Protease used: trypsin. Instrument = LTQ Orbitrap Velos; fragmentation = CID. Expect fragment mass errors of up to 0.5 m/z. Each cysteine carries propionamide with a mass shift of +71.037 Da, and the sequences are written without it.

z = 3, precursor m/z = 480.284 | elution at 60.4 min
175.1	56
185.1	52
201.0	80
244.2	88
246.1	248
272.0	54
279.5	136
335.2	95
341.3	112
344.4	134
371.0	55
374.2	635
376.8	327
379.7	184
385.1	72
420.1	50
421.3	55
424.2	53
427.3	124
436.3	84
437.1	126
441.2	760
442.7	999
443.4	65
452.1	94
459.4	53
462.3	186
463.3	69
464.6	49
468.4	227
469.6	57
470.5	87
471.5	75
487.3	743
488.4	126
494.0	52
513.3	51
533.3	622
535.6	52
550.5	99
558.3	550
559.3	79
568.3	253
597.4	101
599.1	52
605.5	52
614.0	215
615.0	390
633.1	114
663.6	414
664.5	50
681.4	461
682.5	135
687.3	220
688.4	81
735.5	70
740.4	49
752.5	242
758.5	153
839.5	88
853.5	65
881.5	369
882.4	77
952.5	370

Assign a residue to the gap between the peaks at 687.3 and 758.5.
The spacing of 71.2 matches alanine (A), whose residue mass is 71.0.

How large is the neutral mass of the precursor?
It comes to 1437.830 Da, via (m/z − 1.00728) × 3.

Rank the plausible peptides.
- LVNQLLAEAIQAR - secure, 99%

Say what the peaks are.
y1: 175.1
a2: 185.1
y4^2: 244.2
y2: 246.1
y6-H2O^2: 335.2
b6^2: 341.3
y6^2: 344.4
y3: 374.2
b7^2: 376.8
y7^2: 379.7
y8-H2O^2 or a4: 427.3
y8^2: 436.3
b8^2: 441.2
y4: 487.3
y4 13C: 488.4
b10^2: 533.3
y5: 558.3
y5 13C: 559.3
b5: 568.3
b11^2: 597.4
y11^2: 614.0
b12^2: 633.1
y12^2: 663.6
b6: 681.4
b6 13C: 682.5
y6: 687.3
y6 13C: 688.4
y7-H2O: 740.4
b7: 752.5
y7: 758.5
b8: 881.5
b8 13C: 882.4
b9: 952.5

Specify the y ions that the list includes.
y1, y2, y3, y4, y5, y6, y7, y8, y11 and y12.

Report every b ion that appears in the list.
b5, b6, b7, b8, b9, b10, b11 and b12.

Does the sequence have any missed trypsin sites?
Zero missed sites.

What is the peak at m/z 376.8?
Peak m/z 376.8 -> b7^2: the first 7 residues (LVNQLLA), charge 2+.